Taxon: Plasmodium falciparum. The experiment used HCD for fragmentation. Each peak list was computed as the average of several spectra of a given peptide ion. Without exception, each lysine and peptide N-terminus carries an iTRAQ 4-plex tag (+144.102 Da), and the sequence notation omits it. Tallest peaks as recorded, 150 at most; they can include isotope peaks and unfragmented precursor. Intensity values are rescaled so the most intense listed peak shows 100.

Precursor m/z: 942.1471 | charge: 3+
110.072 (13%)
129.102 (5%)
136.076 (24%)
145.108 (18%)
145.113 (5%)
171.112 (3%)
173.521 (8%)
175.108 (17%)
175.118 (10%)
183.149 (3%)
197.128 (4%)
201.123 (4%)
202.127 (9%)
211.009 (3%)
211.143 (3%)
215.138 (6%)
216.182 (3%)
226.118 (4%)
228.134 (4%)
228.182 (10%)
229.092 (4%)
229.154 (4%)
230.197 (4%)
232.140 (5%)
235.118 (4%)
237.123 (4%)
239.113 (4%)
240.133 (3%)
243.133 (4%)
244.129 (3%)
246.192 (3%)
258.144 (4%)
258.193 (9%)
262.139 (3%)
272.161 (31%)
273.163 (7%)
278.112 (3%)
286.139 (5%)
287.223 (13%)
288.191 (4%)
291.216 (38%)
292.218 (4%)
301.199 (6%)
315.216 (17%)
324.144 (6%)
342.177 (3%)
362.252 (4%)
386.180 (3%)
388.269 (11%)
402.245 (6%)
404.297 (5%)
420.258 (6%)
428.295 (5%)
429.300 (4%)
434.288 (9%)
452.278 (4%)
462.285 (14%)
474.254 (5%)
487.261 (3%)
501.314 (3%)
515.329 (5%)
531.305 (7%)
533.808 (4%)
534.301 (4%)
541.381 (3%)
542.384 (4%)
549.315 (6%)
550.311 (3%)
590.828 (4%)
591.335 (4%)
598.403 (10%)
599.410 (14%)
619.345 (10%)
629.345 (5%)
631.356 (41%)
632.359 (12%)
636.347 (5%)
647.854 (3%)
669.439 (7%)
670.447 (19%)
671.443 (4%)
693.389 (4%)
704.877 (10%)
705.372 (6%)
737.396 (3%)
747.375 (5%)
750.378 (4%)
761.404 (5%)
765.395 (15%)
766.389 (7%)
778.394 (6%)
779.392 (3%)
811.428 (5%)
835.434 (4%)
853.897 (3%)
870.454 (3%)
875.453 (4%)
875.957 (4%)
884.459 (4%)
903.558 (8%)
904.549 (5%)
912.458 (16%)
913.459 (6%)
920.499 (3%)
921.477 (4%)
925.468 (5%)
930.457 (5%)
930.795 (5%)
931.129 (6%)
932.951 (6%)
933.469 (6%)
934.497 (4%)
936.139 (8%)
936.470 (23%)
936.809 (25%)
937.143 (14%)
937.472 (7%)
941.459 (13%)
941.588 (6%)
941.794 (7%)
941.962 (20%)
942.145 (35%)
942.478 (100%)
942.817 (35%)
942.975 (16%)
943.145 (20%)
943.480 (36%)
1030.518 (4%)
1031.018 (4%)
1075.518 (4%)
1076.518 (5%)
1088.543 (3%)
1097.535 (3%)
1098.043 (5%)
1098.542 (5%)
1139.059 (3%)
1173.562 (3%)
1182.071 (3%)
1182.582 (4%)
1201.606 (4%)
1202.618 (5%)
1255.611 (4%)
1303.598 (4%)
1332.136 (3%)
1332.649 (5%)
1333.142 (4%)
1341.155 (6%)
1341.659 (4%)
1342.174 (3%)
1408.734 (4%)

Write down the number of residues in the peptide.
20 amino acid residues.

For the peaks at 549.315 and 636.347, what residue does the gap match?
Here the gap is 87.032, a match for serine (S) with its residue mass of 87.032.

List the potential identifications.
1. GIFSSEFYNNINNNYKPNEK [99%]

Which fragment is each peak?
prec+++ isotope = 942.48, y4 = 631.36, y1 = 291.22, prec+++ 2nd isotope = 942.82, prec+++ = 942.15, prec-NH3+++ isotope = 936.81, imm. Y = 136.08, prec-NH3+++ = 936.47, prec+++ 3rd isotope = 943.15, cleaved tag = 145.11, b2 = 315.22, b7 = 912.46, b6 = 765.40, b3 = 462.29, prec-NH3+++ 2nd isotope = 937.14, a2 = 287.22, y4 isotope = 632.36, y9++ = 704.88, b1 = 202.13, a3 = 434.29, prec-H2O+++ = 936.14, y5 = 903.56, b4-H2O = 531.31, prec-NH3+++ 3rd isotope = 937.47, b6 isotope = 766.39, b7 isotope = 913.46, y9++ isotope = 705.37, y2-H2O = 402.25, b4 = 549.32, y2 = 420.26, b5 = 636.35, b16++ isotope = 1098.04, b6-H2O = 747.38, y10++ = 761.40, b8 isotope = 1076.52, b16++ 2nd isotope = 1098.54, y5 isotope = 904.55, y14++ = 1030.52, y14++ isotope = 1031.02, NI internal = 228.13, y3 = 534.30, y12++ isotope = 875.96, NN internal = 229.09, b8 = 1075.52, b10 = 1303.60, y18++ = 1255.61, y7++ = 590.83, y1 isotope = 292.22, a7 = 884.46, y9 = 1408.73, y12++ = 875.45, y6++ = 533.81, y5++ = 452.28, y7++ isotope = 591.34, y17++ isotope = 1182.58, NNI internal = 342.18, b16-H2O++ = 1088.54, a6 = 737.40, YN internal = 278.11, b16++ = 1097.54, y17-NH3++ = 1173.56, y17++ = 1182.07, y8++ = 647.85, NYK internal = 550.31

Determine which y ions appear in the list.
y1, y2, y3, y4, y5, y6, y7, y8, y9, y10, y12, y14, y17 and y18.

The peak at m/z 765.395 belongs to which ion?
It is b6 at m/z 765.395: the first 6 residues (GIFSSE), charge 1+.

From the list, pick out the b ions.
b1, b2, b3, b4, b5, b6, b7, b8, b10 and b16.